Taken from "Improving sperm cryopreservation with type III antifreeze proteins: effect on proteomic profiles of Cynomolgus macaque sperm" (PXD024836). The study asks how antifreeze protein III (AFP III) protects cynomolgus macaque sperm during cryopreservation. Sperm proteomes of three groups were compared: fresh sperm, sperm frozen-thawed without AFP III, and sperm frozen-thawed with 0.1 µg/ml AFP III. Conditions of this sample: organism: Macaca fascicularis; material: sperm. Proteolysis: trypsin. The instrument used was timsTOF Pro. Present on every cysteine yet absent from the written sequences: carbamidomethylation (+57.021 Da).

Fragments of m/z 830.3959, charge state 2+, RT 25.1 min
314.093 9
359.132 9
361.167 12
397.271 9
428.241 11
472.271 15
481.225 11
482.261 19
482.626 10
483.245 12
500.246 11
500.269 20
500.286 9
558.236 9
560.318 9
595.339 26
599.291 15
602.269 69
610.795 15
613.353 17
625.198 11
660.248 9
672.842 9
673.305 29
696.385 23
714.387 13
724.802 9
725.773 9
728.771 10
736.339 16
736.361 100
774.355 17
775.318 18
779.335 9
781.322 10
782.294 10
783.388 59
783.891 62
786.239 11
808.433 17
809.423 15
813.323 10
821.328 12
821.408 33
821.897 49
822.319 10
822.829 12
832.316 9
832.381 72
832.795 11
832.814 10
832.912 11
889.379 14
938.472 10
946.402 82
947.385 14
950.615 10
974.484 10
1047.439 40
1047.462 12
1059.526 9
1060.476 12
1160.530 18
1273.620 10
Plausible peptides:
1. STPTLLTGDTAPEDNK, secure
Molecular formula: C69H114N18O29; Monoisotopic mass: 1658.7999 Da; Mass error: -13.6 ppm; Share of listed intensity explained: 45%; Backbone bonds with an ion: 9 of 15; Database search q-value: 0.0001; Cleavage: one end was not made by the enzyme; Residues the ladder does not order: S1-T2, P3-T4, P12-K16
Peak annotations: 472.271 a5 | 482.261 b5-H2O | 500.269 b5 | 595.339 b6-H2O | 602.269 y5 | 613.353 b6 | 673.305 y6 | 696.385 b7-H2O | 714.387 b7 | 736.361 y14^2 | 774.355 y7 | 821.408 p-H2O^2 | 821.897 p-NH3^2 | 889.379 y8 | 946.402 y9 | 1047.462 y10 | 1160.530 y11 | 1273.620 y12